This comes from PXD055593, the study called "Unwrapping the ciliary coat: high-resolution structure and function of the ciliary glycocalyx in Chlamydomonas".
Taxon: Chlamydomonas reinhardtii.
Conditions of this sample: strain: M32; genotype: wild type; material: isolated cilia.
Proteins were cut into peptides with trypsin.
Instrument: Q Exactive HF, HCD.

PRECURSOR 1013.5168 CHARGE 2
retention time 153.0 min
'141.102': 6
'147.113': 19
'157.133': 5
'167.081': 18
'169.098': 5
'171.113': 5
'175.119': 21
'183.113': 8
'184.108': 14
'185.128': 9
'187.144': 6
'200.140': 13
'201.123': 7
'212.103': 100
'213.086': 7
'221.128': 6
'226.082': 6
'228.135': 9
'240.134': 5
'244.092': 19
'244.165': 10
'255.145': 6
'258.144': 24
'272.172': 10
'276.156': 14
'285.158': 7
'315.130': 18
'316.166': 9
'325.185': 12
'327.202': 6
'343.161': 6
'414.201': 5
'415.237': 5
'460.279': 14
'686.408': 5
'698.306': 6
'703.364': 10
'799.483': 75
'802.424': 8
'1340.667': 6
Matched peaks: y1 = 147.113, y2 = 276.156, y4 = 460.279, y6 = 703.364, y7 = 802.424, b2 = 212.103, b3 = 325.185, b7 = 698.306, y2-H2O = 258.144, a2 = 184.108, int AI-CO = 157.133, int IG = 171.113, int AI = 185.128, int NI-CO = 200.140, int NE-H2O = 226.082, int NI = 228.135, int NE = 244.092, int NIG = 285.158, int NEA = 315.130, int NLV = 327.202, int VNE = 343.161, int EGLN = 414.201
Best hit: PNIGSNDEGLNLVNEAIEK (0.90)
Modified residues: none
Molecular formula: C85H140N24O33
Theoretical neutral mass: 2025.0015 Da
Intensity explained: 60%
Backbone bonds with an ion: 8 of 18
Precursor neutral mass: 2025.019 Da
Specificity: one end was not made by the enzyme
Residues the ladder does not order: P1-N2, G4-D7, E8-L12, N14-E15, A16-I17